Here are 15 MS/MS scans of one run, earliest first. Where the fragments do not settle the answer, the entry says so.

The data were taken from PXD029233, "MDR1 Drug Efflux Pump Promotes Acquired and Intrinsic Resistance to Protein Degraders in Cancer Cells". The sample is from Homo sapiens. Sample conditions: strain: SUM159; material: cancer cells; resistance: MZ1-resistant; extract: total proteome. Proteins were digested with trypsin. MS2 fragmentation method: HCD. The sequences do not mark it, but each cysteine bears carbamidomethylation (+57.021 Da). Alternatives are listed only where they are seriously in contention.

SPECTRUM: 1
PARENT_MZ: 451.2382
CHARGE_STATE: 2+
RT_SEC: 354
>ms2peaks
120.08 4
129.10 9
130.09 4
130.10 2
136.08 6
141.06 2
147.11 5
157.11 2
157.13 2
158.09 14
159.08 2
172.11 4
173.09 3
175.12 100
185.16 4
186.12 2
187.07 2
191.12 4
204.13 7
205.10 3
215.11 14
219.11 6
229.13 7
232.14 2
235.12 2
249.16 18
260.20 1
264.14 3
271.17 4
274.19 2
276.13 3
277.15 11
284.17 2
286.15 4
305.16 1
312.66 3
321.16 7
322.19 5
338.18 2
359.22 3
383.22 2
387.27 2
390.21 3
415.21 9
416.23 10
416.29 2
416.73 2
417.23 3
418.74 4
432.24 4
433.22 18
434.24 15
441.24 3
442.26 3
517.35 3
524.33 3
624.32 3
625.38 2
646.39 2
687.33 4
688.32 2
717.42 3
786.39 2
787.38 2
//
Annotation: none
Rank 1: no peptide assigned

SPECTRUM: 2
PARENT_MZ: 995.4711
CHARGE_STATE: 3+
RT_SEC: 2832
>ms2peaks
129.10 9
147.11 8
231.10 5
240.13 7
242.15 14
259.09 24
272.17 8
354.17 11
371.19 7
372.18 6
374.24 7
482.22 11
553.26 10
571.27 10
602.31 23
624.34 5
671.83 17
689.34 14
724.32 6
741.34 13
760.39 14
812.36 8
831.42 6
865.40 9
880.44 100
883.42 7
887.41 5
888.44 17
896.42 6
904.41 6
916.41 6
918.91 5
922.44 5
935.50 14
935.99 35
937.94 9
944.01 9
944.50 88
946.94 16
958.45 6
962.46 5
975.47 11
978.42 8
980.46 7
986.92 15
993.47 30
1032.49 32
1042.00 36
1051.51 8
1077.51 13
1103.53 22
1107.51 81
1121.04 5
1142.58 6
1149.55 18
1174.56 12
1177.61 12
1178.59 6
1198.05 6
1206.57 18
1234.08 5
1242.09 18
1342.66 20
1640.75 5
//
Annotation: none
Rank 1: unknown
Part of the spectrum fits: EELQANGSAPAADKEEPAAAGSGAASPSAAEK (3+, m/z 994.80): y1 147.11, b2 259.09, b3 372.18, b5 571.27, y6 602.31, y7 689.34, y8 760.39, y9 831.42, y10 888.44, y11 975.47, y12 1032.49, y13 1103.53, y14 1174.56, y16 1342.66, b16 1640.75

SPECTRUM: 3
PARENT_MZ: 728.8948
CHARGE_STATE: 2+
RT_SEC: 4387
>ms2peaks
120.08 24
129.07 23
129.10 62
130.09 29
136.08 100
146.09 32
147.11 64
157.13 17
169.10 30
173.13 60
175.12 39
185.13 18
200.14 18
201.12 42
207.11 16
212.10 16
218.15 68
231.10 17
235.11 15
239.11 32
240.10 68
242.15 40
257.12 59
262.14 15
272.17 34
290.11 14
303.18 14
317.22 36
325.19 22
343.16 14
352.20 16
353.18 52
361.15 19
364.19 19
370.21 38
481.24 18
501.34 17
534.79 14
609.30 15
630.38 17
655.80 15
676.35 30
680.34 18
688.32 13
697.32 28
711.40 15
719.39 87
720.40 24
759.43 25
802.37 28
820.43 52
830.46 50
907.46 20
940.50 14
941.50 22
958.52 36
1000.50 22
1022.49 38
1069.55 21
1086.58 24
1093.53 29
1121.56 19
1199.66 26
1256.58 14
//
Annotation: none
Rank 1: not identified

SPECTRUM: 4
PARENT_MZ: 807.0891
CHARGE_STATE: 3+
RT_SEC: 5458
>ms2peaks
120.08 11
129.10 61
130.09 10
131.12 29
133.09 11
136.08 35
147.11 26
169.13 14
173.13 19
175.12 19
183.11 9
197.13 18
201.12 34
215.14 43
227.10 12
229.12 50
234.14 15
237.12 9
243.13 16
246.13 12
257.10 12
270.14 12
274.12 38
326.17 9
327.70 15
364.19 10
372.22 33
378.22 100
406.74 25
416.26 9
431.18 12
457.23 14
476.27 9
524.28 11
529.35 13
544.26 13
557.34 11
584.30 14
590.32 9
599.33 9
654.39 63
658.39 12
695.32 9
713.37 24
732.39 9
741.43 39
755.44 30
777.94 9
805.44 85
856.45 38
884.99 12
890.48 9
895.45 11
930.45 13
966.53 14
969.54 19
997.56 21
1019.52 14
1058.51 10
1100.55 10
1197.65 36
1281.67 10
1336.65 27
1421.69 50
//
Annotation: none
Rank 1: no peptide assigned

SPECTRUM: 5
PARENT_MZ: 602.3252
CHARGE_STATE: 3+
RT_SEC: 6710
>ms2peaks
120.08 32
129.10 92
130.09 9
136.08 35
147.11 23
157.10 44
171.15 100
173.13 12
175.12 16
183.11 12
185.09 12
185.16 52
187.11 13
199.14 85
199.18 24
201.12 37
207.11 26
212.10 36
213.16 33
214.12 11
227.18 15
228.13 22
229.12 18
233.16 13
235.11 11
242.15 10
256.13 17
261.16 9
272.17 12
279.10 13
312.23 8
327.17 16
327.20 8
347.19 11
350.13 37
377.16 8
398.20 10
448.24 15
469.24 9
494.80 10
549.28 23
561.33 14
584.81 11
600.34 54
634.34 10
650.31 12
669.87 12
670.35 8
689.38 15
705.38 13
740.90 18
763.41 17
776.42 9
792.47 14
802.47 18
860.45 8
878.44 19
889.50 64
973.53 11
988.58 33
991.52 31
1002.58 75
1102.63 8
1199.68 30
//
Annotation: none
Rank 1: unassigned

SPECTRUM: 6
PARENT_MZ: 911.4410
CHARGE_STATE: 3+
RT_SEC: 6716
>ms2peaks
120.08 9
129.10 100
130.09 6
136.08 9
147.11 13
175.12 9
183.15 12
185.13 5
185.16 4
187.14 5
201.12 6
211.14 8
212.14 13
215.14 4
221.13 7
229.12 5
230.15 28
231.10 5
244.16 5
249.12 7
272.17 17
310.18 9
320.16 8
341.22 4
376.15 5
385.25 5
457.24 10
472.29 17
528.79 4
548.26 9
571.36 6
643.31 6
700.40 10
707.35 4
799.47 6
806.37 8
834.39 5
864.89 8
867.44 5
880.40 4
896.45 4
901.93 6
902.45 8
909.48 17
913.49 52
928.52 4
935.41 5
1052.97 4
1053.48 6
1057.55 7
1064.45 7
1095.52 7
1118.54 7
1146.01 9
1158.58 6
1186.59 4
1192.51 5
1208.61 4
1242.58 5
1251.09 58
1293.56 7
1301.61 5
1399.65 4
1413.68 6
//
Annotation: none
Rank 1: no confident match

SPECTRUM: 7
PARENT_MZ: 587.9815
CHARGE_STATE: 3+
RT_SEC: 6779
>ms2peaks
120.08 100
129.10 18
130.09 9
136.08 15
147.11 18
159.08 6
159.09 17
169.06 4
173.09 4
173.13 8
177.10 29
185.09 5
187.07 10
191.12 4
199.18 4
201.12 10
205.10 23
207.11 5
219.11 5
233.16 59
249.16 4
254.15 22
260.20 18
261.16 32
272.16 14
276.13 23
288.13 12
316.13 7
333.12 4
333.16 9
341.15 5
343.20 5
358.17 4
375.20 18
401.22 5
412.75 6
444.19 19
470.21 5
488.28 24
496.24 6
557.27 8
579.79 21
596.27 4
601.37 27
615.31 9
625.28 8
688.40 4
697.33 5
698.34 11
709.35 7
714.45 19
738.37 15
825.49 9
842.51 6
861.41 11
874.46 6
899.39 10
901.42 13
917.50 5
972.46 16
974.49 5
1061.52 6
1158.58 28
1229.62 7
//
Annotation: none
Rank 1: unidentified
Part of the spectrum fits: GFAYIEFSDK (2+, m/z 588.78): y1 147.11, b2 205.10, b3 276.13, y4 496.24, y5 625.28, y6 738.37, y7 901.42, y8 972.46

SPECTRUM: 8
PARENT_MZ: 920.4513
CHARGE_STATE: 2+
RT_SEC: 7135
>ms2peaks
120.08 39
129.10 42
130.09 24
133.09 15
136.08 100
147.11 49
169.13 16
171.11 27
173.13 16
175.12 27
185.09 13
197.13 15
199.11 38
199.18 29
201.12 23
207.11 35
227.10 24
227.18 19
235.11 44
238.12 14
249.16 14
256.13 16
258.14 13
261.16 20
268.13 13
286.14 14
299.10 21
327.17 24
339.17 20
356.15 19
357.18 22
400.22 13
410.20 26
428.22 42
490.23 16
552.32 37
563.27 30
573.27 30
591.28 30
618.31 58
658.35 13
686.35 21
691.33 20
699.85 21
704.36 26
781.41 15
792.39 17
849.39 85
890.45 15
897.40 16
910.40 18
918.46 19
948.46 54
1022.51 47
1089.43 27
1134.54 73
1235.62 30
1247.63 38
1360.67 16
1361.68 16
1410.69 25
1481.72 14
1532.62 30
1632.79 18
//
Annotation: none
Rank 1: unidentified

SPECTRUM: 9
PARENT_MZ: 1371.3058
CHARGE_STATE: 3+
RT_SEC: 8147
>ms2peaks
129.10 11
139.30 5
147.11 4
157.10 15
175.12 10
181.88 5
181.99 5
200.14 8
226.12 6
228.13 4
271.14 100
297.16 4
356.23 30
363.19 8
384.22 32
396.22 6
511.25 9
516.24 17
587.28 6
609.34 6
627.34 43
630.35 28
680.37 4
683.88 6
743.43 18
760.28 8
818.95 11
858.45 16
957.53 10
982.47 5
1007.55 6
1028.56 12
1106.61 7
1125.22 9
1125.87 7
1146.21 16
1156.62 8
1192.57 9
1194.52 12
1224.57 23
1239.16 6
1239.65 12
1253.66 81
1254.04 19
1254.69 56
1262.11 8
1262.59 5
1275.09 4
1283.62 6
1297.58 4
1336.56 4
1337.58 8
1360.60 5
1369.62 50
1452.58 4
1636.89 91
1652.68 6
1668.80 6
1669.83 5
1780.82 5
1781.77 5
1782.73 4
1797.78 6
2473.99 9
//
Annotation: none
Rank 1: unidentified

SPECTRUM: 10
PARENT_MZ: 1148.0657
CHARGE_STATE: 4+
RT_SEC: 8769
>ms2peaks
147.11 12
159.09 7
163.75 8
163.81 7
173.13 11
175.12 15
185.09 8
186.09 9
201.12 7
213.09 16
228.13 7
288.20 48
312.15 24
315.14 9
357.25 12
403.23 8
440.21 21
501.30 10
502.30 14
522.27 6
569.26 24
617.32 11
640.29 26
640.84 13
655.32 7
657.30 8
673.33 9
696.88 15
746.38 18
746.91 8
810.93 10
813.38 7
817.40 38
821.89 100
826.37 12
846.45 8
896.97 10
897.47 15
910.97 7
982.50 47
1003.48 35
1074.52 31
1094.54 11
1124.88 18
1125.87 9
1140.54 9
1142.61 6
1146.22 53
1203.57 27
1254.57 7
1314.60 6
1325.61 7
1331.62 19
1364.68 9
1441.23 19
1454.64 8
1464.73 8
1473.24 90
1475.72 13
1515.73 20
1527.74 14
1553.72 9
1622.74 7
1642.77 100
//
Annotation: none
Rank 1: no confident match

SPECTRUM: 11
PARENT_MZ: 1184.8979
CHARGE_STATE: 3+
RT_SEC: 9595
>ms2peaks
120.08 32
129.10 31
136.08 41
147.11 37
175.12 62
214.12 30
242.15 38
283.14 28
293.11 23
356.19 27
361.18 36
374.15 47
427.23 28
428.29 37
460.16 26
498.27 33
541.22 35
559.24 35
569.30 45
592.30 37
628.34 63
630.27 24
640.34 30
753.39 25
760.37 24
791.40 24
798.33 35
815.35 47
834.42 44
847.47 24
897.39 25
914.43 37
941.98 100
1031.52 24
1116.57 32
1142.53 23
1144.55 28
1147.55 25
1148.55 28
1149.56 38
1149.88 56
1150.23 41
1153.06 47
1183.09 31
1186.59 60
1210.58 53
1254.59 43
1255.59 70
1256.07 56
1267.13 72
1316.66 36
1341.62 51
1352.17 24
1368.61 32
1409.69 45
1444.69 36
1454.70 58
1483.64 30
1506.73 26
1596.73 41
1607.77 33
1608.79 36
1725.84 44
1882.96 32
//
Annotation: none
Rank 1: no reliable match

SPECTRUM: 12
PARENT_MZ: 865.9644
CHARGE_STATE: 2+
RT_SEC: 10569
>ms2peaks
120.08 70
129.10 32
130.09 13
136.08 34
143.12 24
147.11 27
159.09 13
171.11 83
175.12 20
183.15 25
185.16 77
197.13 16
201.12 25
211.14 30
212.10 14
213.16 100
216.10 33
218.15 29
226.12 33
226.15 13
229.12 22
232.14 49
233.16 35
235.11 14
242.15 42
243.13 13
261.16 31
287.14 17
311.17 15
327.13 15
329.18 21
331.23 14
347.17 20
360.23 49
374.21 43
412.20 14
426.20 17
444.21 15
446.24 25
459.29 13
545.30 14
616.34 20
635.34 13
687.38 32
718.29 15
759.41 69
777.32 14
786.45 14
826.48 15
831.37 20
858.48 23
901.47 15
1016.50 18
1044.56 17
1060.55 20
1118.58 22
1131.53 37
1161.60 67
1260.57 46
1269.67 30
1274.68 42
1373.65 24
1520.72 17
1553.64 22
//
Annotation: none
Rank 1: no confident match

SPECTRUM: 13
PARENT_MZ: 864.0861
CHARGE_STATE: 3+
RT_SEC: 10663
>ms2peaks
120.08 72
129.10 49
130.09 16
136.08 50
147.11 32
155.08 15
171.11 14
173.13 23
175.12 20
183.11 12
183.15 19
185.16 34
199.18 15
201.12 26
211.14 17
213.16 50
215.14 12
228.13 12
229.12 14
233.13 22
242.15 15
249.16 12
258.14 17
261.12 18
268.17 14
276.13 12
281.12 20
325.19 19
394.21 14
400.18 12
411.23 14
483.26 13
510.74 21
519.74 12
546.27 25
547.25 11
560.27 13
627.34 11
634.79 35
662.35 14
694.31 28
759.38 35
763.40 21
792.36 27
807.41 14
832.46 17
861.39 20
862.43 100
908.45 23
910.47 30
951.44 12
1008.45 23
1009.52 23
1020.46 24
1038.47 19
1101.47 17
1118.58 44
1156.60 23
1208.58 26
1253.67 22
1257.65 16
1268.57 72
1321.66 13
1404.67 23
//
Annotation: none
Rank 1: unassigned
Part of the spectrum fits: SIGPLTFVFTGTGNVSK (2+, m/z 862.96): y1 147.11, b2 201.12, b3 258.14, y7 662.35, y9 910.47, y11 1156.60, y12 1257.65

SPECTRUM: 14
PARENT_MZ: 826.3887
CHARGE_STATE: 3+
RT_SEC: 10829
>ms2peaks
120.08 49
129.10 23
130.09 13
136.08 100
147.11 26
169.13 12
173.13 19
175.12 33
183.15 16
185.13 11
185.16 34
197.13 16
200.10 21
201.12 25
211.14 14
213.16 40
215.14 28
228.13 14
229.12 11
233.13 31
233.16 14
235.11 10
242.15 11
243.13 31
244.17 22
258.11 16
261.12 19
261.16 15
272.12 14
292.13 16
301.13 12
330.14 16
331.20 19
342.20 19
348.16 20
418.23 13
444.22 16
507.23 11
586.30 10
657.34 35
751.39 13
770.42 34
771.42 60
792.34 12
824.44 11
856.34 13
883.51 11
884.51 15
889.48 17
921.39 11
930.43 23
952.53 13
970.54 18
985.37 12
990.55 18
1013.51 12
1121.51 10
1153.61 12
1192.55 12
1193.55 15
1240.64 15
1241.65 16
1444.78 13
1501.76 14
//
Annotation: none
Rank 1: no peptide assigned

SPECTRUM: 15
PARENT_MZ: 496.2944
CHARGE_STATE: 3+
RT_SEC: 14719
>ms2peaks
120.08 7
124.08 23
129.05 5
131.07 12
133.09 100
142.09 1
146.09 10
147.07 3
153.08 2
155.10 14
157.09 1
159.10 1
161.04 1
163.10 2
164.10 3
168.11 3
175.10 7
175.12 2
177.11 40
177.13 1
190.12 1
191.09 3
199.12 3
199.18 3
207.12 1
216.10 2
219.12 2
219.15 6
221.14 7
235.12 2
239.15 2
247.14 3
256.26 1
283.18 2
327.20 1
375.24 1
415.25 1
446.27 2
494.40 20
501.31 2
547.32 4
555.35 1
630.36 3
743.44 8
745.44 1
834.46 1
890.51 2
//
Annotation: none
Rank 1: no reliable match